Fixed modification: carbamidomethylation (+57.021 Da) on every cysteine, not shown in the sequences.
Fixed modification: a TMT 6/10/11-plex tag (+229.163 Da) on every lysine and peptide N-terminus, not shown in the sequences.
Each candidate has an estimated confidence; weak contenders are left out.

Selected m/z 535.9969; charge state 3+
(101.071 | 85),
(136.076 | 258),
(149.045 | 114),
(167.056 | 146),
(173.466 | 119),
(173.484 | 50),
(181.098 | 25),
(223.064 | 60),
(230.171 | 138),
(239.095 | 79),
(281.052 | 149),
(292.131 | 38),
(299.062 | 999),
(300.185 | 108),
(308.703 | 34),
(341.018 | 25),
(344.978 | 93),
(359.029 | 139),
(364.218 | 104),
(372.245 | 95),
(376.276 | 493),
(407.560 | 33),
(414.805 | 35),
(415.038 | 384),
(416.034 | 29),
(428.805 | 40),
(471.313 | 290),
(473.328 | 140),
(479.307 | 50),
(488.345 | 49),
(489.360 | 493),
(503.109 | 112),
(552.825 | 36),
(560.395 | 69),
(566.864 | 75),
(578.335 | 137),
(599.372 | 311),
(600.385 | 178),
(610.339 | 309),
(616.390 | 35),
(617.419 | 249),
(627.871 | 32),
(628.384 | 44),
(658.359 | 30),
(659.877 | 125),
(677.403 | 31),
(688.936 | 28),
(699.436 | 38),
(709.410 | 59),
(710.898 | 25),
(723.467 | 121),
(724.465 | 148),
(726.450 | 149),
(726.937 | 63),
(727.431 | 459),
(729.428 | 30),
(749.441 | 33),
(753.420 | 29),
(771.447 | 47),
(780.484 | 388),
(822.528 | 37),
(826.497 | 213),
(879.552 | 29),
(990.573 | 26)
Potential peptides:
1. AAVQQVYQLK	99%
Calculated monoisotopic mass: 1604.9656 Da | Mass error: +2.1 ppm | Cleavages seen: 8 of 9 | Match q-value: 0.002 | Protein match: Peptidase M20 dimerisation domain-containing protein (CHLRE_06g271700v5, A0A2K3DNF2) | Location: 447-456 | Residues whose order the peaks leave open: A1-A2
Identified fragments:
  101.071 imm Q
  136.076 imm Y
  230.171 whole tag
  292.131 internal YQ
  372.245 b(2)
  376.276 y(1)
  471.313 b(3)
  489.360 y(2)
  599.372 b(4)
  617.419 y(3)
  699.436 a(5)
  727.431 b(5)
  780.484 y(4)
  826.497 b(6)
  879.552 y(5)

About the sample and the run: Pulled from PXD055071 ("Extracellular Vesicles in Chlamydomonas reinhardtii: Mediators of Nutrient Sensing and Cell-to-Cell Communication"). The sample originates from Chlamydomonas reinhardtii. Sample details: material: extracellular vesicles from culture medium. Protease: trypsin. Instrument used: Orbitrap Fusion. Fragmentation used: HCD.